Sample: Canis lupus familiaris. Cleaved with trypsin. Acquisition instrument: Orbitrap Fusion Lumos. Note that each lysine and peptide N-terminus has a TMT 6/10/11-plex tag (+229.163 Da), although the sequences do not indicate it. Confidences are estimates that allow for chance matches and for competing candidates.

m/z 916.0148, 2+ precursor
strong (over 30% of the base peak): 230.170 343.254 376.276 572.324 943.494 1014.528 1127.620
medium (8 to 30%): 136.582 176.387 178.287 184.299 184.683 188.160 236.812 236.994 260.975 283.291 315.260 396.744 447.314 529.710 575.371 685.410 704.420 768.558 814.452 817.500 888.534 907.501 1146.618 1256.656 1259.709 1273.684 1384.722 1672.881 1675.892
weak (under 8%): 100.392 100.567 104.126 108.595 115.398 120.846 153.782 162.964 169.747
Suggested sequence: LNDLEEALQ(+0.98)QAK (prob. 99%)
Intensity explained: 74% | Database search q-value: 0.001 | Organism: Homo sapiens | Precursor neutral mass: 1830.015 Da
Peaks accounted for: 230.170 = whole tag, 572.324 = b3, 943.494 = b6, 1014.528 = b7, 1127.620 = b8, 376.276 = y1, 343.254 = b1, 814.452 = b5, 1256.656 = b9, 817.500 = y5, 575.371 = y3, 907.501 = p-NH3^2, 315.260 = a1, 447.314 = y2, 888.534 = y6, 685.410 = b4, 704.420 = y4, 1259.709 = y9, 1146.618 = y8, 1384.722 = b10